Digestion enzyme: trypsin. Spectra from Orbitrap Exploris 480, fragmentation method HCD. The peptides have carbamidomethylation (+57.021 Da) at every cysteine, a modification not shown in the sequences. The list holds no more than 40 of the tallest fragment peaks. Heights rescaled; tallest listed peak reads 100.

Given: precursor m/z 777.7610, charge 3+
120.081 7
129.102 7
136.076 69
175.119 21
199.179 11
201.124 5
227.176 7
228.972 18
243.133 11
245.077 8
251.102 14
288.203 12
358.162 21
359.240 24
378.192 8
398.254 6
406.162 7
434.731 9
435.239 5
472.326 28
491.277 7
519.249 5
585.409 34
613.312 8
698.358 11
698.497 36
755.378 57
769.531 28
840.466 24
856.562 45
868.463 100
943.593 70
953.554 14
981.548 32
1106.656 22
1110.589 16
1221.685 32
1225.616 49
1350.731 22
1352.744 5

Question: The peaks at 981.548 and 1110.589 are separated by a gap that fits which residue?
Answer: The match is glutamate (E): gap 129.041, residue mass 129.043.

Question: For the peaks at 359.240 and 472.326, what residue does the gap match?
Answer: The spacing of 113.086 matches leucine or isoleucine (L/I), whose residue mass is 113.084.

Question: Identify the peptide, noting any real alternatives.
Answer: RLQGGGEGLLEDYSSALLLALR [0.99]

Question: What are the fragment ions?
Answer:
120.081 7 unassigned
129.102 7 unassigned
136.076 69 Imm-Y
175.119 21 y1
199.179 11 internal LL-CO
201.124 5 unassigned
227.176 7 internal LL
228.972 18 unassigned
243.133 11 internal LE
245.077 8 internal ED
251.102 14 internal YS
288.203 12 y2
358.162 21 internal LED
359.240 24 y3
378.192 8 b8++
398.254 6 b3
406.162 7 unassigned
434.731 9 b9++
435.239 5 unassigned
472.326 28 y4
491.277 7 b10++
519.249 5 unassigned
585.409 34 y5
613.312 8 b12++
698.358 11 b7
698.497 36 y6
755.378 57 b8
769.531 28 y7
840.466 24 a9
856.562 45 y8
868.463 100 b9
943.593 70 y9
953.554 14 a10
981.548 32 b10
1106.656 22 y10
1110.589 16 b11
1221.685 32 y11
1225.616 49 b12
1350.731 22 y12
1352.744 5 unassigned

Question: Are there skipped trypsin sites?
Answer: The chain stayed uncut after R1, which makes 1.

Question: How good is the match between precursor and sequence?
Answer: Referenced to the computed m/z of 777.7604, the error is +0.8 ppm.